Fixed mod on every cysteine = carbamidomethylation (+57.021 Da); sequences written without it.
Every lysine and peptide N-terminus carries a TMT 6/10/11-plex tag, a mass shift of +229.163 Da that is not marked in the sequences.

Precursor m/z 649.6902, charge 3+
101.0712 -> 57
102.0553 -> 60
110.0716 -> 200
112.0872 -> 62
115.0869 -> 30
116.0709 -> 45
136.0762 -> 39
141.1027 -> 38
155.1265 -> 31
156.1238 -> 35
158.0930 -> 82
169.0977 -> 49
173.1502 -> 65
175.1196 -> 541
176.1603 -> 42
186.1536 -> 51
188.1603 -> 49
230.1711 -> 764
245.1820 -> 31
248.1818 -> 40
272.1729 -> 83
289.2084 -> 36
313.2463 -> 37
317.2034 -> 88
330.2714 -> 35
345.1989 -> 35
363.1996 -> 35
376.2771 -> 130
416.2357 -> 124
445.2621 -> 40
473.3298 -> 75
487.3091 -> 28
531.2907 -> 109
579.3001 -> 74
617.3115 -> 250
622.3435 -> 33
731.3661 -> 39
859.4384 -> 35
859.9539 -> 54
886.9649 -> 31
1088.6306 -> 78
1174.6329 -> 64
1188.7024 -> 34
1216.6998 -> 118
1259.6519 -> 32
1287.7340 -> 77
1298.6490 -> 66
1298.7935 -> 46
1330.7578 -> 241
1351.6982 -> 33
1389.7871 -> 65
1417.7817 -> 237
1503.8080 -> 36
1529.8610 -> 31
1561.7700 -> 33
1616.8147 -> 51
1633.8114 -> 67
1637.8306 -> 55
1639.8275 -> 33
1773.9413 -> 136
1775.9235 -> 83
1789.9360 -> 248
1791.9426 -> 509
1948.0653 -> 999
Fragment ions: 175.1196 [y1 +R]; 531.2907 [y4 +LQD]; 731.3661 [y6 +AE]; 1088.6306 [y7 +K]; 1330.7578 [y9 +LE]; 317.2034 [b1 +S]; 445.2621 [b2 +Q]; 617.3115 [b4 +GD]; 859.4384 [b6 +LE]; 1216.6998 [b7 +K]; 1287.7340 [b8 +A]; 1529.8610 [b10 +EL]; 158.0930 [y1-NH3]; 289.2084 [a1]; 1188.7024 [a7]; 101.0712 [Imm-Q]; 102.0553 [Imm-E]; 112.0872 [Imm-R-NH3]; 230.1711 [tag ion]
Suggested sequence: SQGDLEKAELQDR (almost certain, 99%)
Modifications: only the fixed ones
Theoretical neutral mass: 1946.0475 Da
Explained intensity: 39%
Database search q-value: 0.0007
From protein: Centrosome-associated protein CEP250 (CEP250, Q9BV73)
Location: 272-284
Observed mass: 1946.049 Da
Residues the ladder does not order: G3-D4, L5-E6, Q11-D12

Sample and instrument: Organism(s): Homo sapiens. Sample details: strain: iPSC line with NKX2-1 GFP and SFTPC tdTomato reporters; material: iPSC-derived alveolar epithelial type 2 cells; genotype: doxycycline-inducible KRAS G12D in AAVS1; extract: whole proteome; tmt mix: doxycycline vs vehicle. The digest was prepared with trypsin. For these measurements the instrument was Q Exactive HF-X. Fragment peaks have been charge-reduced to 1+ wherever their charge could be determined.